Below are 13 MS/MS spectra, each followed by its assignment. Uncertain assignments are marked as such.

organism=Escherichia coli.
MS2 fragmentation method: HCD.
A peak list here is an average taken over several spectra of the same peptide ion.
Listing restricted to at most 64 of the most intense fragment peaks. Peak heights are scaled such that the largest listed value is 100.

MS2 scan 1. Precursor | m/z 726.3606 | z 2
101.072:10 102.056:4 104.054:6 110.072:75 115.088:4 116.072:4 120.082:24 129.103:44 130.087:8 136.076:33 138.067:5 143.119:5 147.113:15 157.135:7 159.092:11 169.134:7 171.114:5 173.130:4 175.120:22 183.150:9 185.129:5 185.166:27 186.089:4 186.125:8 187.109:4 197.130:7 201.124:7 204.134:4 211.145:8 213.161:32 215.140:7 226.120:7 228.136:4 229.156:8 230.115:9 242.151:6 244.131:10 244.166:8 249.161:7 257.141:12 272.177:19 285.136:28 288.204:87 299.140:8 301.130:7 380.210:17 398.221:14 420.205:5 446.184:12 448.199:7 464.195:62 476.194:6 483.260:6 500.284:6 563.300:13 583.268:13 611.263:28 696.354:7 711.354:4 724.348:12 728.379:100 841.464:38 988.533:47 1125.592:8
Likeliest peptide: YYHFIPMPDLR (confident)
Modifications: none
Bond coverage: 7 of 10
Marked peaks: M immonium (104.054), H immonium (110.072), F immonium (120.082), Y immonium (136.076), y1 (175.120), IP-28 internal (183.150), IP internal (211.145), HF-28 internal (257.141), HF internal (285.136), y2 (288.204), a2 (299.140), YH internal (301.130), HFI internal (398.221), b3-18 (446.184), YHF internal (448.199), b3 (464.195), y4-17 (483.260), y4 (500.284), y9^2 (563.300), a4 (583.268), b4 (611.263), a5 (696.354), y6-17 (711.354), b5 (724.348), y6 (728.379), y7 (841.464), y8 (988.533), y9 (1125.592)

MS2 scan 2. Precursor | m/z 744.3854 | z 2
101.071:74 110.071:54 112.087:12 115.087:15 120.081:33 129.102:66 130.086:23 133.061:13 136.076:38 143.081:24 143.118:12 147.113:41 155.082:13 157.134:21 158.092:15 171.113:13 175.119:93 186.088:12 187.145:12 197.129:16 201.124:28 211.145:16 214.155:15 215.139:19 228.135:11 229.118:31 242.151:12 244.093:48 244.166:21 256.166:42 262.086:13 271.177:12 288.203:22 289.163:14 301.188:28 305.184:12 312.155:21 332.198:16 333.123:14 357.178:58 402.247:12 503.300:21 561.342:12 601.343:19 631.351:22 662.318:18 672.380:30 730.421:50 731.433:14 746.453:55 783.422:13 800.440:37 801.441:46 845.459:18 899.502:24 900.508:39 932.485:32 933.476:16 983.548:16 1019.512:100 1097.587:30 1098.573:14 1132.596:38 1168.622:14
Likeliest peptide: AALAN[Deamidated]M[Oxidation]VQAAQNLR (fairly confident)
Modifications: deamidation on N5 and oxidation on M6
Bond coverage: 9 of 13
Marked peaks: Q immonium (101.071), R-17 immonium (112.087), a2 (115.087), b2 (143.081), y1-17 (158.092), y1 (175.119), b3 (256.166), y2-17 (271.177), y2 (288.203), y3 (402.247), y5 (601.343), y6 (672.380), y7 (800.440), y8 (899.502), y11-64 (1168.622)

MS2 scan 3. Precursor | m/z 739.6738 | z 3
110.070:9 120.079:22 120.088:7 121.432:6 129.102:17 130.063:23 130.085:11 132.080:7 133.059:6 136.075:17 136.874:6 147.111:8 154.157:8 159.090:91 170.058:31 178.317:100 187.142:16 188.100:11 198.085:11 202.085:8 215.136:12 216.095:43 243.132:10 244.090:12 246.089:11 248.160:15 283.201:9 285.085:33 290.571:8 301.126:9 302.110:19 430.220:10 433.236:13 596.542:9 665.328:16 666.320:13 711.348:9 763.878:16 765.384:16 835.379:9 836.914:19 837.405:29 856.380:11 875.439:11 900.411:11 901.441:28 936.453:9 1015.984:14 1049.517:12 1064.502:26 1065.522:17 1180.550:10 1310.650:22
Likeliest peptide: WDN[Deamidated]QFSQFVYHVTMNATK (leaning); or WDNQFSQ[Deamidated]FVYHVTMNATK (doubtful); or WDNQ[Deamidated]FSQFVYHVTMNATK (doubtful)
Marked peaks for the first candidate: H immonium (110.070), F immonium (120.079), y1-18 (129.102), y1-17 (130.085), Y immonium (136.075), y1 (147.111), W immonium (159.090), y2 (248.160), b2 (302.110), y4 (433.236), y6 (665.328), y6 isotope (666.320), y12-17^2 (711.348), y14^2 (836.914), y14^2 isotope (837.405), y8 (901.441), y17^2 (1015.984), y9 (1064.502), y9 isotope (1065.522), y11 (1310.650)

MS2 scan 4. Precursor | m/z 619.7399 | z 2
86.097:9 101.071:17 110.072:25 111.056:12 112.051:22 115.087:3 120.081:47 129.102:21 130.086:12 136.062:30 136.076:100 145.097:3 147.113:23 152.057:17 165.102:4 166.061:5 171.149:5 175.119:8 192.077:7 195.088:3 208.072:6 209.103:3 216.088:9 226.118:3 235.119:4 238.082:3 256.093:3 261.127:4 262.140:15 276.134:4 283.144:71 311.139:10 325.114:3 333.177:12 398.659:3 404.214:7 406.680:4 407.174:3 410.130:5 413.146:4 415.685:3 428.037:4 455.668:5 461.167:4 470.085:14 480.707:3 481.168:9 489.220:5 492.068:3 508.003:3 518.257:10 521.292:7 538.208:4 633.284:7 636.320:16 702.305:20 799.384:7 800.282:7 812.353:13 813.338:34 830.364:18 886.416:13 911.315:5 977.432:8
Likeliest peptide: YFQS[Phospho]DNAADK (confident)
Modifications: phosphorylation on S4
Bond coverage: 9 of 9
Marked peaks: Q immonium (101.071), F immonium (120.081), y1-18 (129.102), y1-17 (130.086), Y immonium (136.076), y1 (147.113), y2 (262.140), FQ internal (276.134), a2 (283.144), b2 (311.139), y3 (333.177), y4 (404.214), y8-98^2 (415.685), y8-18^2 (455.668), y9-98^2 (489.220), y5 (518.257), y9^2 (538.208), y6 (633.284), y7-98 (702.305), y7 (800.282), y8-98 (830.364), y8-17 (911.315), y9-98 (977.432)

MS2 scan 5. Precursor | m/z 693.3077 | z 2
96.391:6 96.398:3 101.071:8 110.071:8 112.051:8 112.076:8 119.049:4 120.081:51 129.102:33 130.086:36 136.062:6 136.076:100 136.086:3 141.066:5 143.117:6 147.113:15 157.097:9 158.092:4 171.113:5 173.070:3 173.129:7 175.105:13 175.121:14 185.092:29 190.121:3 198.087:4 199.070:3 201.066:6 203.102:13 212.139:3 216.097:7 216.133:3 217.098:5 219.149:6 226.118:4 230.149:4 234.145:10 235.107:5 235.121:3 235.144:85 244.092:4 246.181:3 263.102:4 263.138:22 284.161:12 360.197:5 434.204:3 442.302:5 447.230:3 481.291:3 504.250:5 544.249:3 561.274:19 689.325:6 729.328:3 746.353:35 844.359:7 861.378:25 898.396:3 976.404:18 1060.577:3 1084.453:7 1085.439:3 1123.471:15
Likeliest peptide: YVFDN[Deamidated]GQGGSGQR (confident)
Modifications: deamidation on N5
Bond coverage: 10 of 12
Marked peaks: Q immonium (101.071), F immonium (120.081), Y immonium (136.076), y1-17 (158.092), y1 (175.121), FD-28 internal (235.107), a2 (235.144), FD internal (263.102), b2 (263.138), y3 (360.197), y4 (447.230), y5 (504.250), y6-17 (544.249), y6 (561.274), y7 (689.325), y8-17 (729.328), y8 (746.353), y9-17 (844.359), y9 (861.378), y10 (976.404), y11 (1123.471)

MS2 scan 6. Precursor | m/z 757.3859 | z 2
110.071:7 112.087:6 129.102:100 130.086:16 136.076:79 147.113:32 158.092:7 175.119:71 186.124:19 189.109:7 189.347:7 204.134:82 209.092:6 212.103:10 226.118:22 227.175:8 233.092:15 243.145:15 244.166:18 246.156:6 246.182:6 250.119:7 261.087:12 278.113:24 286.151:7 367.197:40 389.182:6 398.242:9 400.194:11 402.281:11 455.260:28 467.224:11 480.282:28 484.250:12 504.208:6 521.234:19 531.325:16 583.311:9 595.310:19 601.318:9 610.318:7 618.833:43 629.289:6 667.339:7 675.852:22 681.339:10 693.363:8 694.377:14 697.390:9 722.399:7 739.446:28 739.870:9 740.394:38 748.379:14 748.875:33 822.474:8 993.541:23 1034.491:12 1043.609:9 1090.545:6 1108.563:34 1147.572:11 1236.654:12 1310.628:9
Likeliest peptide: YNKDGNKVDLYGK (confident)
Modifications: none
Bond coverage: 11 of 12
Marked peaks: y1-18 (129.102), y1-17 (130.086), Y immonium (136.076), y1 (147.113), y2-18 (186.124), y2 (204.134), NK internal (243.145), a2 (250.119), b2-17 (261.087), b2 (278.113), y3 (367.197), b3-17 (389.182), y4 (480.282), b4-17 (504.208), b4 (521.234), y5 (595.310), y11-17^2 (610.318), y11^2 (618.833), y12-17^2 (667.339), y12^2 (675.852), y6 (694.377), p-18^2 (748.379), p-17^2 (748.875), y7 (822.474), y9 (993.541), b9 (1034.491), y10-18 (1090.545), y10 (1108.563), b10 (1147.572), y11 (1236.654), b11 (1310.628)

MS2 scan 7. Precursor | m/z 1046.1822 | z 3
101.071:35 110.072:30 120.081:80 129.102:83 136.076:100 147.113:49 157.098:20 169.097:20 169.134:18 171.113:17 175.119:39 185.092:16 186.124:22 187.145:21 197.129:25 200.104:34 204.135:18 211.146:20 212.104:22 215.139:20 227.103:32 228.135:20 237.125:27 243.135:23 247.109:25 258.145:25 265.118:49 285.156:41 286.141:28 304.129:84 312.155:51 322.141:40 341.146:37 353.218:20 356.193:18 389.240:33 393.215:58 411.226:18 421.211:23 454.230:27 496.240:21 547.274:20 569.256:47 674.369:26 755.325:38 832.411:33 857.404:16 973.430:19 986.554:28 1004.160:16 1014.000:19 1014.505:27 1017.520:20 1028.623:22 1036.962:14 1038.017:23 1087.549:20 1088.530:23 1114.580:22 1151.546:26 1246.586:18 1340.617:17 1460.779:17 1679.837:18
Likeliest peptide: YTGVPENLDADAFEQTANTLAQIDAVLEK (fairly confident)
Modifications: none
Bond coverage: 7 of 28
Marked peaks: Q immonium (101.071), F immonium (120.081), y1-18 (129.102), Y immonium (136.076), y1 (147.113), a2 (237.125), b2-18 (247.109), y2-18 (258.145), b2 (265.118), DAV internal (286.141), b3-18 (304.129), b3 (322.141), PEN internal (341.146), y3 (389.240), a4 (393.215), b4 (421.211), PENL internal (454.230), PENLD internal (569.256), y6 (674.369), b8-17 (857.404), y9 (986.554)

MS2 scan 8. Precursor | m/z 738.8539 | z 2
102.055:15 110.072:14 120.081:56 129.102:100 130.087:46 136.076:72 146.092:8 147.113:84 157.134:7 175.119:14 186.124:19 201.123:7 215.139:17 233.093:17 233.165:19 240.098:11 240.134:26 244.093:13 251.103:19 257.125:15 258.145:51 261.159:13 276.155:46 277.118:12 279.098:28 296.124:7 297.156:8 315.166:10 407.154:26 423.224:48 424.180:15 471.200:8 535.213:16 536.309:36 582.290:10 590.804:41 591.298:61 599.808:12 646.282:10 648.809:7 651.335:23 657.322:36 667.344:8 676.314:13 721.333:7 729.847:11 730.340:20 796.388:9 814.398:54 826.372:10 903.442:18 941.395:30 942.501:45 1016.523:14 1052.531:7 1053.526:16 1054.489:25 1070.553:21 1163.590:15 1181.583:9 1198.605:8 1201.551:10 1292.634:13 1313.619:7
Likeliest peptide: YDQQKYDIFEK (confident)
Modifications: none
Bond coverage: 10 of 10
Marked peaks: E immonium (102.055), F immonium (120.081), y1-18 (129.102), y1-17 (130.087), Y immonium (136.076), y1 (147.113), IF-28 internal (233.165), DQ internal (244.093), a2 (251.103), QQ internal (257.125), y2-18 (258.145), IF internal (261.159), y2 (276.155), FE internal (277.118), b2 (279.098), b3 (407.154), y3 (423.224), b7^2 (471.200), b4 (535.213), y4 (536.309), y9-18^2 (590.804), y9-17^2 (591.298), y9^2 (599.808), b5-17 (646.282), y10-17^2 (648.809), y5 (651.335), y10^2 (657.322), p-18^2 (729.847), p-17^2 (730.340), y6-18 (796.388), y6 (814.398), b6 (826.372), b7 (941.395), y7 (942.501), y8-17 (1053.526), b8 (1054.489), y8 (1070.553), y9-17 (1181.583), y9 (1198.605), b9 (1201.551)

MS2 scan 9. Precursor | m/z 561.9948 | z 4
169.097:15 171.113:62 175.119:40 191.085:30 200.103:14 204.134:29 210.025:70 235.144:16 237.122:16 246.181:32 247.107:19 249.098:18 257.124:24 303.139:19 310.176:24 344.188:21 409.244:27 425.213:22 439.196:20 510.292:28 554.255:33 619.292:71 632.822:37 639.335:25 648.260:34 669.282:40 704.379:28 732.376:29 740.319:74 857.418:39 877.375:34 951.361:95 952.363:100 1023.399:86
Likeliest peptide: YRNQGLSMSSDEHADEYSR (confident)
Modifications: none
Bond coverage: 9 of 18
Marked peaks: y1 (175.119), y3 (425.213), y7^2 (439.196), y4 (554.255), b5 (619.292), y11^2 (648.260), y5 (669.282), a6 (704.379), b6 (732.376), y6 (740.319), y7 (877.375)

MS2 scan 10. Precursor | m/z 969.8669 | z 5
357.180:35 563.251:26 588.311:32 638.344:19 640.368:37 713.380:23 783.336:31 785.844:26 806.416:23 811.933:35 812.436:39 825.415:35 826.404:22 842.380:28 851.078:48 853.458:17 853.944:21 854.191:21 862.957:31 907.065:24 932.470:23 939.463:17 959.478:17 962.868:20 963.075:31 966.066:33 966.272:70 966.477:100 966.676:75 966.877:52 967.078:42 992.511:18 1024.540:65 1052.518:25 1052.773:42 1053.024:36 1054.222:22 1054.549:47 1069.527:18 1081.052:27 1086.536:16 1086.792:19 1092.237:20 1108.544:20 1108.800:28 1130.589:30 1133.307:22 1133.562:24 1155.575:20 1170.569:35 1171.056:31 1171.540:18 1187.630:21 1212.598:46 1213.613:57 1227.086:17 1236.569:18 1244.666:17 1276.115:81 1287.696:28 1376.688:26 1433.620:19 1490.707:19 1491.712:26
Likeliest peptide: WQVSHGPFESYDHLGETN[Deamidated]WSLLVQAVN[Deamidated]HWHEPTAALMRPFR (tentative)
Marked peaks: y12^2 (713.380), b13^2 (785.844), y13^2 (806.416), b14^2 (842.380), y15^2 (932.470), b8 (939.463), p-18^5 (966.272), p-17^5 (966.477), p-17^5 isotope (966.676), p-17^5 2nd isotope (966.877), p-17^5 3rd isotope (967.078), b20-17^2 (1171.540), y20^2 (1187.630), b21^2 (1236.569), y22^2 (1287.696), b12 (1433.620), b26^2 (1491.712)

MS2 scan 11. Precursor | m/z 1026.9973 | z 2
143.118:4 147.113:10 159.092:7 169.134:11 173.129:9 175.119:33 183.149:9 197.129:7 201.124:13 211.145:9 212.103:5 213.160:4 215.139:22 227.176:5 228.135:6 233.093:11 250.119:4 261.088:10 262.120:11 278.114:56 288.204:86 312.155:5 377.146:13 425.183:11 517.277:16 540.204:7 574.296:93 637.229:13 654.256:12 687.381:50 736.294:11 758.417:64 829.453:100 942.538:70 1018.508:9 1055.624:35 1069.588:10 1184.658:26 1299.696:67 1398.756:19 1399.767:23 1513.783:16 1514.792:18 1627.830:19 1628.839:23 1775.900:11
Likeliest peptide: YNFN[Deamidated]DVDELLAAIGGGDIR (confident)
Modifications: deamidation on N4
Bond coverage: 15 of 18
Marked peaks: y1 (175.119), LL internal (227.176), IGG internal (228.135), a2 (250.119), b2-17 (261.088), NF internal (262.120), b2 (278.114), y2 (288.204), NFN[Deamidated] internal (377.146), b3 (425.183), y5 (517.277), b4 (540.204), y6 (574.296), b5-18 (637.229), y7 (687.381), b6-18 (736.294), y8 (758.417), y9 (829.453), y10 (942.538), y11 (1055.624), y12 (1184.658), y13 (1299.696), y14 (1398.756), y14 isotope (1399.767), y15 (1513.783), y15 isotope (1514.792), y17 (1775.900)

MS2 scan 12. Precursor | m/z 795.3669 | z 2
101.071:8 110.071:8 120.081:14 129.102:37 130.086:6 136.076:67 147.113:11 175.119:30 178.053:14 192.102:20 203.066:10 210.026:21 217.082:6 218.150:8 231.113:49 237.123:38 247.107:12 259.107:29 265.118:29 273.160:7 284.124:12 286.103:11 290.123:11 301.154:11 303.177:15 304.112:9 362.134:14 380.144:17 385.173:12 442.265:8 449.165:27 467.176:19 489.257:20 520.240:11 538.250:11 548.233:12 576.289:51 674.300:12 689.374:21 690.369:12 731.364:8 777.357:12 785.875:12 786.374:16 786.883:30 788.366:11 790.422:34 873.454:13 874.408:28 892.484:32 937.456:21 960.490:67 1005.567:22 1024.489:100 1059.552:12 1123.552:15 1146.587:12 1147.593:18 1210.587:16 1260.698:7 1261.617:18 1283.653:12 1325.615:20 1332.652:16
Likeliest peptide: YTDSVSM[Oxidation]TLSWQR (confident)
Modifications: oxidation on M7
Bond coverage: 11 of 12
Marked peaks: Q immonium (101.071), Y immonium (136.076), y1 (175.119), DS internal (203.066), TD internal (217.082), a2 (237.123), b2-18 (247.107), b2 (265.118), TDS-18 internal (286.103), y2 (303.177), TDS internal (304.112), b3-18 (362.134), b3 (380.144), b4-18 (449.165), b4 (467.176), y3 (489.257), b5-18 (548.233), y4 (576.289), y5 (689.374), y5 isotope (690.369), y6 (790.422), y7-64 (873.454), y7 (937.456), y8-64 (960.490), y8 (1024.489), y9-64 (1059.552), y9 (1123.552), y10-64 (1146.587), y10 (1210.587), y11-64 (1261.617), y11 (1325.615)

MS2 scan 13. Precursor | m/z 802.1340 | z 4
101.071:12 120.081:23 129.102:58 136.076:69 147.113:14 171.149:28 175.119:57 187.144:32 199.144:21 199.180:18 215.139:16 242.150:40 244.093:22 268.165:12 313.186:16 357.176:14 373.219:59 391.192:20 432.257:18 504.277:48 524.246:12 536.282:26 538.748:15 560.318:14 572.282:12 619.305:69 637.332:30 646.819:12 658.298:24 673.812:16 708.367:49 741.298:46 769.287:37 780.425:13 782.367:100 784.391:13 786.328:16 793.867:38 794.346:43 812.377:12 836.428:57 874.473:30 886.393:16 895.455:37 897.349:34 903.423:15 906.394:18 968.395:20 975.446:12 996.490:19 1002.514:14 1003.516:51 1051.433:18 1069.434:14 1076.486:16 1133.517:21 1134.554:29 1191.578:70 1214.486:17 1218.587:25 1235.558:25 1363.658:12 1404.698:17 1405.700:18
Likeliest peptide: YTGGFAVSALM[Oxidation]GGC[Carbamidomethyl]SQVVSVDTSQEALDIAR (tentative)
Marked peaks: Q immonium (101.071), F immonium (120.081), Y immonium (136.076), y1 (175.119), y9 (1002.514), y11 (1218.587), y13 (1404.698), y27-17^2 (1405.700)